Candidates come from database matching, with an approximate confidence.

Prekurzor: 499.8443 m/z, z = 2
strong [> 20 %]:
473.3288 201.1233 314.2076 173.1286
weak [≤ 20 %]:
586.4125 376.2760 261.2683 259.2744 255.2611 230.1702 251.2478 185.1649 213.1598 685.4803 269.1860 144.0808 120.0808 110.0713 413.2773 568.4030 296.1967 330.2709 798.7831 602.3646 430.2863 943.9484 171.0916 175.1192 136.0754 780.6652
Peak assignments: 473.3288 -> y2 | 201.1233 -> b2 | 314.2076 -> b3 | 173.1286 -> a2 | 586.4125 -> y3 | 376.2760 -> y1 | 230.1702 -> cleaved tag | 185.1649 -> LV-28 internal | 213.1598 -> LV internal | 685.4803 -> y4 | 413.2773 -> b4 | 568.4030 -> y3-18 | 296.1967 -> b3-18
Best candidate: SLLVIPK[+229.1629] (98%)
Mods: a TMT 6/10/11-plex tag on K7
Elemental formula: C45[13C]4H88N9[15N]O11
Bonds covered: 5 of 6
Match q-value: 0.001
Organism: Mytilus galloprovincialis
Measured neutral mass: 997.674 Da

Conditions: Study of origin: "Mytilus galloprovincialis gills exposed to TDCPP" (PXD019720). Material from Mytilus galloprovincialis was analysed. The sample: run type: fraction series; material: gills; mixed conditions: control, solvent control (acetone) and TDCPP 10 µg/L at 7 and 28 days; extract: high pH reversed-phase peptide fraction; fraction: fraction 6. The protease here was trypsin. Note that the instrument was LTQ Orbitrap Elite.